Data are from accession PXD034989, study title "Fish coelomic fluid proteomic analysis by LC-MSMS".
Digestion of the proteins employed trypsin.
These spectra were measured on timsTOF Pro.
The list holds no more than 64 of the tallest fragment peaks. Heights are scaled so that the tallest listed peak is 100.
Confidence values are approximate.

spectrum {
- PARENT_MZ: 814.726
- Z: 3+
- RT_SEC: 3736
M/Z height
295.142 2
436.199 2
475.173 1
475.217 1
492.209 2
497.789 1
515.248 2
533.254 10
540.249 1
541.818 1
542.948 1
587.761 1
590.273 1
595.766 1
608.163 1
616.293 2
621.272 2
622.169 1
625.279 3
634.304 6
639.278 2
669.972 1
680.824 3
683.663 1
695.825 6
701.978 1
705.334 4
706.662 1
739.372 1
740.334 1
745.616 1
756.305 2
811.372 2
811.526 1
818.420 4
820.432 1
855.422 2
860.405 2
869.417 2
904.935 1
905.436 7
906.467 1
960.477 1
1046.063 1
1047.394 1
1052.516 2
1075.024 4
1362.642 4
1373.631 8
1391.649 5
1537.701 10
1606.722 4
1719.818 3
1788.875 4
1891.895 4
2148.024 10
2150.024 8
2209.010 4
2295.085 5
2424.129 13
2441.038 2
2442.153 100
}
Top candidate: FFTEEHRDQSLFSLATPSDSK [high]
Modified residues: none | Chemical formula: C108H160N28O37 | Explained intensity: 70% | Backbone bonds with an ion: 13 of 20 | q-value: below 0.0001 | Precursor neutral mass: 2441.156 Da | Order not shown by the fragments: T3-E5, H6-Q9, S18-D19, S20-K21
Fragment ions: {"b2": 295.14, "y4": 436.20, "y5-H2O": 515.25, "y5": 533.25, "b9++": 595.77, "y6-H2O": 616.29, "y6": 634.30, "b10++": 639.28, "b11++": 695.83, "y7": 705.33, "y14-H2O++": 739.37, "y8": 818.42, "b14-H2O++": 860.41, "b14++": 869.42, "b15++": 904.94, "y10": 1052.52, "b11-NH3": 1373.63, "b12": 1537.70, "b13-H2O": 1606.72, "b14-H2O": 1719.82, "y16": 1788.88, "b16-H2O": 1891.90, "y19": 2148.02, "b19": 2209.01, "y20": 2295.09, "precursor": 2442.15}